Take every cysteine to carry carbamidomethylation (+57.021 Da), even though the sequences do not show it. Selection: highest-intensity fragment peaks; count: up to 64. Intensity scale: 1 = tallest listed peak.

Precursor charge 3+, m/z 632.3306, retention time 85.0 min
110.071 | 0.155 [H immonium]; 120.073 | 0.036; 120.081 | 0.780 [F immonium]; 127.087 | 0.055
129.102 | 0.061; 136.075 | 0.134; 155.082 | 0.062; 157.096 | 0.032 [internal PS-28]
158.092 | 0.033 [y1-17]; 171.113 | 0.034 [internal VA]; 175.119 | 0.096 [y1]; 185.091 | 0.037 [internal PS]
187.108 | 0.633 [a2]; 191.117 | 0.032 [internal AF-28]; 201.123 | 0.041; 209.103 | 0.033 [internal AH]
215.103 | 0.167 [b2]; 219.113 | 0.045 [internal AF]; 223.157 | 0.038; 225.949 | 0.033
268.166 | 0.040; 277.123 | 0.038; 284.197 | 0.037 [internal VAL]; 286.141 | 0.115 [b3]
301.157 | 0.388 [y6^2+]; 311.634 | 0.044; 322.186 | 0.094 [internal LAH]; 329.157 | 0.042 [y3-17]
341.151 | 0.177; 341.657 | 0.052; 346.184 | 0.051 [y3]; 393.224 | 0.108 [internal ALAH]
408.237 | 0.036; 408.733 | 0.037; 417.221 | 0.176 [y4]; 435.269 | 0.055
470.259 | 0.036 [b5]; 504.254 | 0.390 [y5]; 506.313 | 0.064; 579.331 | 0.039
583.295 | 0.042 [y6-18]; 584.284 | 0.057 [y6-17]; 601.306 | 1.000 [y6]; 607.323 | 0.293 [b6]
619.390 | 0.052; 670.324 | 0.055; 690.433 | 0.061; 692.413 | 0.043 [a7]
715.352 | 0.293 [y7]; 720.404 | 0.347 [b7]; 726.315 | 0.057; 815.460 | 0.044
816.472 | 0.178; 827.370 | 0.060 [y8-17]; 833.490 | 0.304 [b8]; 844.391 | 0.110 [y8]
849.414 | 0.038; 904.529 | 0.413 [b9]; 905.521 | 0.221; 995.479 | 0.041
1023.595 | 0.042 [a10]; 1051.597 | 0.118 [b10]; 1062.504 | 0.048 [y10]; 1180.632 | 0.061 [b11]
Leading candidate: DVALAHILAFENPSANGR
Conf.: 99%
Modified residues: none
Formula: C83H131N25O26
Explained intensity: 79%
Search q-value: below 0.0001
Measured neutral mass: 1893.970 Da
Order not fixed by the main ion series: D1-V2, L4-A5, N16-G17

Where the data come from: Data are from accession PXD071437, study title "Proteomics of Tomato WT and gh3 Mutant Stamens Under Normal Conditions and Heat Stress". The analysed material came from Solanum lycopersicum. Experimental condition: strain: Micro-Tom; material: stamens from 10 mm floral buds. Peptides were generated by digestion with trypsin. Instrument = Q Exactive.